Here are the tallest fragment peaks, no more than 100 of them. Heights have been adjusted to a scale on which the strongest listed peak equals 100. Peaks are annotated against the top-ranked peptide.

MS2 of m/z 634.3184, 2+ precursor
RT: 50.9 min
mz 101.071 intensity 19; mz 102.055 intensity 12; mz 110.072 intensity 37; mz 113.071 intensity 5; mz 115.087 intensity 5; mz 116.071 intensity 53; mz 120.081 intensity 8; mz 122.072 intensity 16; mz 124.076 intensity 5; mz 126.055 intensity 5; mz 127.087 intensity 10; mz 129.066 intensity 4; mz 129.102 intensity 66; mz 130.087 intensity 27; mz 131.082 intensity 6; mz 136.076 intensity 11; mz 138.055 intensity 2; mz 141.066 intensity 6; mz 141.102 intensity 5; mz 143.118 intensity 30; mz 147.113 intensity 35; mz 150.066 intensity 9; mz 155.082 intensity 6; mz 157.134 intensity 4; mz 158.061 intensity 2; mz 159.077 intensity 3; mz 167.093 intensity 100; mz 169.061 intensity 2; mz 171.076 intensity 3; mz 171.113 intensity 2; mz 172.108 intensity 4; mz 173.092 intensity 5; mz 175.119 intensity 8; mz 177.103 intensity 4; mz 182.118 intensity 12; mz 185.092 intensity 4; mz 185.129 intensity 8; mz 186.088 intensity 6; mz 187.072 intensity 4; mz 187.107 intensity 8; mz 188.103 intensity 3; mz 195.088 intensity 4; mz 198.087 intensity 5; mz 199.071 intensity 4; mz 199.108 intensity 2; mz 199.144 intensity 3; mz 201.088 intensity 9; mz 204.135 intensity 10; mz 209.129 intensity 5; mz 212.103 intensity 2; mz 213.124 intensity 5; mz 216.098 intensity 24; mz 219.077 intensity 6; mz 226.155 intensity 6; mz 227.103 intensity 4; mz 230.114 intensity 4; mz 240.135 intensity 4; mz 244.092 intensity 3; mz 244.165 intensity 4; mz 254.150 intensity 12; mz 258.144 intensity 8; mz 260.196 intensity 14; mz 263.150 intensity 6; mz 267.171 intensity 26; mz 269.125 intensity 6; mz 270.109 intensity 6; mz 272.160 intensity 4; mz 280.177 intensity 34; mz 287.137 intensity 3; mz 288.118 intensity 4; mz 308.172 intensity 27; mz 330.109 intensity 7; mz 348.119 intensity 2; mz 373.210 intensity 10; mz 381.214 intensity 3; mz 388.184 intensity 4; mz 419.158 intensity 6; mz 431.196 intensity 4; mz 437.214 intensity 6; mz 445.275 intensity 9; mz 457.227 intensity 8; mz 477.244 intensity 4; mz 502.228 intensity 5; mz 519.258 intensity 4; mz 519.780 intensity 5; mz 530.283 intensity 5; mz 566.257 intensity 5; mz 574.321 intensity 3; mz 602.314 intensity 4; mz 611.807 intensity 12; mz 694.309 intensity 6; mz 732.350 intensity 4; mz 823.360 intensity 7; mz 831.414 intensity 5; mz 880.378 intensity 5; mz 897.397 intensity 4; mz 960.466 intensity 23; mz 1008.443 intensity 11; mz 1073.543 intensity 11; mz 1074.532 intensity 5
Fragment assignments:
| m/z | ion |
|---|---|
| 101.071 | imm(Q) |
| 102.055 | imm(E) |
| 110.072 | imm(H) |
| 129.102 | y_1-H2O |
| 130.087 | y_1-NH3 |
| 147.113 | y_1 |
| 167.093 | a_1 |
| 195.088 | b_1 |
| 260.196 | y_2 |
| 280.177 | a_2 |
| 308.172 | b_2 |
| 437.214 | b_3 |
| 445.275 | y_4 |
| 566.257 | b_4 |
| 574.321 | y_5 |
| 694.309 | b_5 |
| 823.360 | b_6 |
| 831.414 | y_7 |
| 880.378 | b_7 |
| 960.466 | y_8 |
| 1008.443 | b_8 |
| 1073.543 | y_9 |
Assignment: [Carbamidomethyl]-HLEEQEGQLK
Est. probability: 0.60
Alternative assignments: H[Carbamidomethyl]LEEQEGQLK (confidence 0.30)
The site of the modification is ambiguous.

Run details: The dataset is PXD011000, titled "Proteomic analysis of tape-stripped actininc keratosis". The sample derives from Homo sapiens. Sample conditions: material: skin stratum corneum (tape strip); clinical group: actinic keratosis lesion. The protein sample was treated with trypsin for digestion. How were the spectra acquired? On Q Exactive, using HCD.